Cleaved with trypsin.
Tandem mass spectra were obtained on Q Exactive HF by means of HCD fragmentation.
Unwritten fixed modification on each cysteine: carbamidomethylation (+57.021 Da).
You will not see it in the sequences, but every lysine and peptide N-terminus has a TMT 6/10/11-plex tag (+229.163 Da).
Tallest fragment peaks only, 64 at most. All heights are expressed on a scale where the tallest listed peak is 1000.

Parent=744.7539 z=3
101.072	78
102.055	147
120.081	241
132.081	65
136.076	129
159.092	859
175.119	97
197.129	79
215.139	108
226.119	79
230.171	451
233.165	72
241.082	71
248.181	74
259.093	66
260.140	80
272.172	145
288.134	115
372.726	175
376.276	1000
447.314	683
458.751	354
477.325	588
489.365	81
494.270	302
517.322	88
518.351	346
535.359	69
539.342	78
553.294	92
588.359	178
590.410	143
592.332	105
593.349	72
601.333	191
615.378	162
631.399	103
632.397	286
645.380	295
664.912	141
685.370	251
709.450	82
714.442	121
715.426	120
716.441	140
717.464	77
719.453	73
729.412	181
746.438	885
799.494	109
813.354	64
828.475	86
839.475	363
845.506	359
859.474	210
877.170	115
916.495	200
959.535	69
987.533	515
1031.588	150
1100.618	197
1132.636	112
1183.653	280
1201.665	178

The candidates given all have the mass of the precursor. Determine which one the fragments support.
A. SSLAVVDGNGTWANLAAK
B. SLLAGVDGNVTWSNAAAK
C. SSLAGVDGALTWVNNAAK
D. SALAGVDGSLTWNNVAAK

Choice C, SSLAGVDGALTWVNNAAK. The number of matched b and y ions is 5 for A, 3 for B, 16 for C and 9 for D.

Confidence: confident
Peaks accounted for: 159.092 [imm W], 197.129 [internal-LT-H2O], 215.139 [internal-LT], 230.171 [tag ion], 260.140 [internal-TW-CO], 288.134 [internal-TW], 376.276 [y1], 447.314 [y2], 517.322 [b3], 518.351 [y3], 588.359 [b4], 632.397 [y4], 645.380 [b5], 729.412 [y5-NH3], 746.438 [y5], 828.475 [y6-NH3], 845.506 [y6], 859.474 [b7], 916.495 [b8], 959.535 [a9], 987.533 [b9], 1031.588 [y7], 1100.618 [b10], 1132.636 [y8], 1183.653 [b11-H2O], 1201.665 [b11]